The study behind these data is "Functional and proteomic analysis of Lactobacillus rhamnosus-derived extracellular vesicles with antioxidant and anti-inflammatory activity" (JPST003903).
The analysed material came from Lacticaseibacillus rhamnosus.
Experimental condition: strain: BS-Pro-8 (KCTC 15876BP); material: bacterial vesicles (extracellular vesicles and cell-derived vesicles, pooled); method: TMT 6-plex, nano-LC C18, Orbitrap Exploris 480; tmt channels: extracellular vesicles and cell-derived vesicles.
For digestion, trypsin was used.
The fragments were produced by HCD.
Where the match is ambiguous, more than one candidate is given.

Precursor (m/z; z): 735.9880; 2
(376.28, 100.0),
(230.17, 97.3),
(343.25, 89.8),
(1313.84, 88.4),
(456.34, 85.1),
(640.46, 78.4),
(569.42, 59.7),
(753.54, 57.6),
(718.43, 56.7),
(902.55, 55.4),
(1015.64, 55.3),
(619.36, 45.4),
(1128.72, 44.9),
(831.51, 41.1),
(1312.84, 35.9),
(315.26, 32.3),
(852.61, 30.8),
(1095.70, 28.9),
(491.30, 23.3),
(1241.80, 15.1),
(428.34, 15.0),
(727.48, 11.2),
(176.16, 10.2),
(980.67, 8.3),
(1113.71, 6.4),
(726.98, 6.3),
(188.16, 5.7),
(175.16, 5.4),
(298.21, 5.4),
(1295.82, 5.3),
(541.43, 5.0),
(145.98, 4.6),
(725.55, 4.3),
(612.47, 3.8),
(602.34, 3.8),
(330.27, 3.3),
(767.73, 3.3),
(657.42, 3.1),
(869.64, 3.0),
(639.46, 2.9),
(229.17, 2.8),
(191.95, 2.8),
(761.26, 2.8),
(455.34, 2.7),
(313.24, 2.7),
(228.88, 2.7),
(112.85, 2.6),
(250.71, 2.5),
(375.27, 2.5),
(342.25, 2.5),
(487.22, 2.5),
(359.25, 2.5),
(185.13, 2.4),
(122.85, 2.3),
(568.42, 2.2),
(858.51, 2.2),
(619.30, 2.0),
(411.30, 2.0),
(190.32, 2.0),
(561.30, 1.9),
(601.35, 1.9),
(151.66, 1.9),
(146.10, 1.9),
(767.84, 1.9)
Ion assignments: 185.13 [LA internal] | 230.17 [tag ion] | 298.21 [ILA internal] | 315.26 [a1] | 343.25 [b1] | 359.25 [y1-NH3] | 376.28 [y1] | 411.30 [ILAI internal] | 428.34 [a2] | 456.34 [b2] | 491.30 [y2] | 541.43 [a3] | 569.42 [b3] | 601.35 [y3-H2O] | 602.34 [y3-NH3] | 612.47 [a4] | 619.36 [y3] | 640.46 [b4] | 718.43 [y4] | 725.55 [a5] | 726.98 [prec-H2O 2+] | 727.48 [prec-NH3 2+] | 753.54 [b5] | 831.51 [y5] | 852.61 [b6] | 902.55 [y6] | 980.67 [b7] | 1015.64 [y7] | 1095.70 [b8] | 1128.72 [y8]
Candidate peptides:
1) (tmt)-LILAIVQDK(tmt) (99%)
PTMs: a TMT 6/10/11-plex tag on the N-terminus and a TMT 6/10/11-plex tag on K9; Molecular formula: C63[13C]8H125N13[15N]2O17; Error: +1.9 ppm; Bonds covered: 8 of 8; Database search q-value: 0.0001; Stretches of unproven order: none